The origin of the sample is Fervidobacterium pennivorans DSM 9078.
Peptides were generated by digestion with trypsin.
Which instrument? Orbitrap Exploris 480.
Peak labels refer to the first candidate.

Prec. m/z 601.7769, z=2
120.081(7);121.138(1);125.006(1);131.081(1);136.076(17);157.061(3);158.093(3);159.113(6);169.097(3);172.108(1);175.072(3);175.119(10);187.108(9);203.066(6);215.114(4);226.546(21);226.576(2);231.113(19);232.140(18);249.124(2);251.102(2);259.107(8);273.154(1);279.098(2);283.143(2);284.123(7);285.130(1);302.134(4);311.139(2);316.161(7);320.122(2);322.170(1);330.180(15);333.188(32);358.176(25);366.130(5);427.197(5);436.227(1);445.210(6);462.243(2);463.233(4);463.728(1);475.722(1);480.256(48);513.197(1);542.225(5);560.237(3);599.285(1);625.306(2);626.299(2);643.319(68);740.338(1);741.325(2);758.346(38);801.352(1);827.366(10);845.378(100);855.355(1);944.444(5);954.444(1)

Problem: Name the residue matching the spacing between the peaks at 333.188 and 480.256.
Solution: The gap comes to 147.068. The residue that fits is phenylalanine (F), residue mass 147.068.

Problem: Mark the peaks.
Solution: 175.119 y1; 232.140 y2; 333.188 y3; 480.256 y4; 643.319 y5; 758.346 y6; 845.378 y7; 944.444 y8; 259.107 b2; 358.176 b3; 445.210 b4; 560.237 b5; 158.093 y1-NH3; 215.114 y2-NH3; 316.161 y3-NH3; 462.243 y4-H2O; 463.233 y4-NH3; 625.306 y5-H2O; 626.299 y5-NH3; 740.338 y6-H2O; 741.325 y6-NH3; 827.366 y7-H2O; 427.197 b4-H2O; 542.225 b5-H2O; 231.113 a2; 330.180 a3; 159.113 internal VS-CO; 169.097 internal VS-H2O; 175.072 internal SD-CO; 187.108 internal VS; 203.066 internal SD; 249.124 internal FT; 251.102 internal DY-CO; 279.098 internal DY; 283.143 internal YF-CO; 284.123 internal VSD-H2O; 302.134 internal VSD; 311.139 internal YF; 366.130 internal SDY; 513.197 internal SDYF; 120.081 Imm-F; 136.076 Imm-Y

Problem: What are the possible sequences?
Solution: (pyro)-QFVSDYFTGR
Match probability: 0.99

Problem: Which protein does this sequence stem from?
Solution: Uncharacterized protein (Ferpe_1924, H9UEN0), residues 107 to 116.

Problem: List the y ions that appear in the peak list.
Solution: y1, y2, y3, y4, y5, y6, y7 and y8.